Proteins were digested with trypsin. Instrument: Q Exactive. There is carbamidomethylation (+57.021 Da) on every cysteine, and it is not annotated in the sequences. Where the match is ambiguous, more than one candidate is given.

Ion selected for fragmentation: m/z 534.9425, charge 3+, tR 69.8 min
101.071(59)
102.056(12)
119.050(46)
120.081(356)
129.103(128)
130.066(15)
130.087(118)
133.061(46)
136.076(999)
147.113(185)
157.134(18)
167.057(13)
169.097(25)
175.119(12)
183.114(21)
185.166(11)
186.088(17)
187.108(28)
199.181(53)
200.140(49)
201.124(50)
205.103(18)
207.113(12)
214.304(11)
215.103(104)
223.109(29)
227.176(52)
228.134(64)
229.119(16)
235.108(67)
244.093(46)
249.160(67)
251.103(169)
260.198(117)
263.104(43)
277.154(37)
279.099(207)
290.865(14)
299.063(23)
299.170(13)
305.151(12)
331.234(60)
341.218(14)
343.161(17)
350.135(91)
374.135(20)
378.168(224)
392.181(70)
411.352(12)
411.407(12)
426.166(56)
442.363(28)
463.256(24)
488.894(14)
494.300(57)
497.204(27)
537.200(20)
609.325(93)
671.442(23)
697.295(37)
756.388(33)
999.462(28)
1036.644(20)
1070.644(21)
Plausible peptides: {"VDYLLDQFDYAIK": 0.99}
Mass error: +5.0 ppm
Matched intensity: 83%
Backbone bonds with an ion: 9 of 12
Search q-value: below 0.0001
Protein match: 2-hydroxyacyl-CoA dehydratase subunit D (fldB, A0A0B7GS50)
Neutral mass: 1601.806 Da
Residues whose order the peaks leave open: V1-D2, D6-Q7
Peaks accounted for:
101.071(59) "immonium Q"
102.056(12) "n/a"
119.050(46) "n/a"
120.081(356) "immonium F"
129.103(128) "y1-H2O"
130.066(15) "n/a"
130.087(118) "y1-NH3"
133.061(46) "n/a"
136.076(999) "immonium Y"
147.113(185) "y1"
157.134(18) "n/a"
167.057(13) "n/a"
169.097(25) "n/a"
175.119(12) "n/a"
183.114(21) "n/a"
185.166(11) "n/a"
186.088(17) "n/a"
187.108(28) "a2"
199.181(53) "internal LL-CO"
200.140(49) "n/a"
201.124(50) "internal LD-CO"
205.103(18) "n/a"
207.113(12) "internal YA-CO"
214.304(11) "n/a"
215.103(104) "b2"
223.109(29) "n/a"
227.176(52) "internal LL"
228.134(64) "n/a"
229.119(16) "internal LD"
235.108(67) "internal YA"
244.093(46) "internal DQ"
249.160(67) "internal YL-CO"
251.103(169) "internal DY-CO"
260.198(117) "y2"
263.104(43) "internal FD"
277.154(37) "internal YL"
279.099(207) "internal DY"
290.865(14) "n/a"
299.063(23) "n/a"
299.170(13) "n/a"
305.151(12) "n/a"
331.234(60) "y3"
341.218(14) "n/a"
343.161(17) "n/a"
350.135(91) "internal DYA"
374.135(20) "n/a"
378.168(224) "b3"
392.181(70) "internal DYL"
411.352(12) "n/a"
411.407(12) "n/a"
426.166(56) "internal FDY"
442.363(28) "n/a"
463.256(24) "n/a"
488.894(14) "n/a"
494.300(57) "y4"
497.204(27) "internal FDYA"
537.200(20) "n/a"
609.325(93) "y5"
671.442(23) "n/a"
697.295(37) "n/a"
756.388(33) "y6"
999.462(28) "y8"
1036.644(20) "n/a"
1070.644(21) "n/a"